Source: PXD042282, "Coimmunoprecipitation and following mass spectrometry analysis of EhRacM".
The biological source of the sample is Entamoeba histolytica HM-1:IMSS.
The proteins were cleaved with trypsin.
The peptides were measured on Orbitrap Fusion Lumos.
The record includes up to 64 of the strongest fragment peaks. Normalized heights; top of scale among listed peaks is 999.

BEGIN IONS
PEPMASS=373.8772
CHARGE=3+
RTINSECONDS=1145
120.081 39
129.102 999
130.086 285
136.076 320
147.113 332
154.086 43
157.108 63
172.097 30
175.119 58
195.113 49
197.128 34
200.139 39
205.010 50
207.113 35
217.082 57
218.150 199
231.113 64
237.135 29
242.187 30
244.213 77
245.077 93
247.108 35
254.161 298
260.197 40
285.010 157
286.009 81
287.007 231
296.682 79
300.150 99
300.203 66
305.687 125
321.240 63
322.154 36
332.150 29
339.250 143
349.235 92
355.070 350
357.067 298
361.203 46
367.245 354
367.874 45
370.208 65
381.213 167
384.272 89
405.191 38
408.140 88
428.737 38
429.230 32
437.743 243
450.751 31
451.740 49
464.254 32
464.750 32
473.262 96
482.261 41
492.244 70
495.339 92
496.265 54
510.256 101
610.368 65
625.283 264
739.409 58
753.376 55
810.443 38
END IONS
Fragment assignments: 147.113 = y1, 218.150 = y2, 381.213 = y3, 510.256 = y4, 625.283 = y5, 753.376 = y6, 482.261 = y8^2+, 254.161 = b2, 367.245 = b3, 495.339 = b4, 610.368 = b5, 305.687 = b5^2+, 739.409 = b6, 370.208 = b6^2+, 451.740 = b7^2+, 129.102 = y1-18, 130.086 = y1-17, 200.139 = y2-18, 492.244 = y4-18, 237.135 = b2-17, 349.235 = b3-18, 175.119 = b3-18^2+, 296.682 = b5-18^2+, 361.203 = b6-18^2+, 339.250 = a3, 367.874 = p-18^3+, 217.082 = int(DE-28), 242.187 = int(LK), 245.077 = int(DE), 408.140 = int(DEY), 136.076 = Y immonium
ID: RPLKDEYAK
Confidence: 99%
PTMs: none; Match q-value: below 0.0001